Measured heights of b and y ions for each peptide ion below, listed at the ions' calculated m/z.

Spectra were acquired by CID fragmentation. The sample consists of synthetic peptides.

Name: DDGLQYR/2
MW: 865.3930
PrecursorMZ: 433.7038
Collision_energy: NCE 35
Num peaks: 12
175.119 8 y1
231.061 24 b2
288.083 16 b3
318.677 2 y5++
338.182 41 y2
376.190 3 y6++
401.167 40 b4
466.241 100 y3
529.225 13 b5
579.325 8 y4
636.346 56 y5
692.289 6 b6

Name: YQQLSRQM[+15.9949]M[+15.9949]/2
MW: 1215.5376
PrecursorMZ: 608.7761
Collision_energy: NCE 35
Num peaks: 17
292.129 35 b2
313.089 19 y2
420.188 38 b3
441.147 12 y3
463.215 27 y7++
526.253 21 b8++
527.244 44 y8++
533.272 40 b4
597.248 48 y4
620.304 8 b5
684.280 88 y5
776.405 33 b6
797.364 58 y6
904.464 38 b7
925.423 100 y7
1051.499 29 b8
1053.482 8 y8

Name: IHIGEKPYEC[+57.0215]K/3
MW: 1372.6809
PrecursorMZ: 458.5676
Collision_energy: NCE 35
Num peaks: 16
251.150 44 b2
300.128 1 y4++
307.143 9 y2
348.655 21 y5++
364.234 18 b3
412.702 3 y6++
421.256 58 b4
505.734 50 y8++
534.280 10 b9++
550.298 7 b5
562.276 100 y9++
599.249 4 y4
614.295 3 b10++
630.806 16 y10++
678.393 5 b6
696.302 14 y5

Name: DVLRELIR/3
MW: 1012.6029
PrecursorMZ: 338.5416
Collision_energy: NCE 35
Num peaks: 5
215.103 13 b2
242.648 1 b4++
288.203 4 y2
343.719 3 y5++
400.261 100 y6++

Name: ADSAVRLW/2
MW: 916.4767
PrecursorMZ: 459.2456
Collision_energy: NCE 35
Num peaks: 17
187.071 19 b2
205.097 23 y1
274.103 9 b3
300.659 3 b6++
318.181 18 y2
345.140 11 b4
357.201 71 b7++
366.214 28 y6++
423.727 3 y7++
444.209 17 b5
474.282 61 y3
573.351 100 y4
600.310 17 b6
644.388 18 y5
713.394 35 b7
731.420 53 y6
846.447 1 y7

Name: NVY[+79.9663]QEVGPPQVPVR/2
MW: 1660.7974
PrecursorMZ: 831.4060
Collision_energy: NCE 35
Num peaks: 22
371.240 26 y3
457.148 6 b3
470.309 9 y4
585.207 6 b4
598.367 1 y5
603.336 2 y11++
695.420 5 y6
714.249 17 b5
724.850 13 y12++
774.385 2 y13++
792.473 53 y7
813.318 79 b6
849.494 100 y8
870.339 25 b7
948.562 18 y9
967.392 2 b8
1077.605 8 y10
1192.503 8 b10
1205.664 9 y11
1291.572 36 b11
1448.693 5 y12
1487.693 5 b13

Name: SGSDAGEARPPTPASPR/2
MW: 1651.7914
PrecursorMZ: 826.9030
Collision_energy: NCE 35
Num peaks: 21
272.172 1 y2
359.204 1 y3
411.727 2 y8++
525.296 28 y10++
527.294 6 y5
604.221 1 b7
618.328 2 y12++
628.341 1 y6
653.847 100 y13++
675.258 1 b8
711.360 2 y14++
725.394 2 y7
754.876 2 y15++
783.387 2 y16++
822.447 4 y8
831.359 2 b9
1049.585 1 y10
1126.512 5 b12
1294.602 2 b14
1381.634 4 b15
1478.687 1 b16

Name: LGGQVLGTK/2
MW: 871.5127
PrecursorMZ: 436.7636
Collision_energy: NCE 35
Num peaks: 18
147.113 4 y1
171.113 23 b2
228.134 6 b3
248.160 4 y2
305.182 41 y3
323.200 1 y6++
351.711 9 y7++
356.193 14 b4
380.222 3 y8++
418.266 38 y4
455.261 12 b5
517.334 37 y5
568.345 18 b6
625.367 2 b7
645.393 12 y6
702.414 79 y7
726.414 5 b8
759.436 100 y8

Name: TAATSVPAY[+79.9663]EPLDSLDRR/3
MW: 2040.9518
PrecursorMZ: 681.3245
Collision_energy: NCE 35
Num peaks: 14
244.129 1 b3
345.177 2 b4
432.209 1 b5
486.267 1 y8++
531.277 7 b6
550.788 1 y9++
646.363 1 y5
672.303 3 y10++
707.822 2 y11++
756.348 100 y12++
805.882 13 y13++
849.398 20 y14++
899.922 8 y15++
935.441 20 y16++

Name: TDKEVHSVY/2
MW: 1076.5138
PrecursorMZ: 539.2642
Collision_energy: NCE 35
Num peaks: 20
182.081 13 y1
217.082 15 b2
237.613 1 b4++
281.150 9 y2
345.177 3 b3
355.677 12 b6++
368.182 5 y3
399.193 47 b7++
431.227 49 y7++
448.727 100 b8++
474.219 13 b4
488.740 8 y8++
505.241 26 y4
573.288 18 b5
604.309 8 y5
710.347 40 b6
733.352 10 y6
797.379 17 b7
861.446 12 y7
896.447 15 b8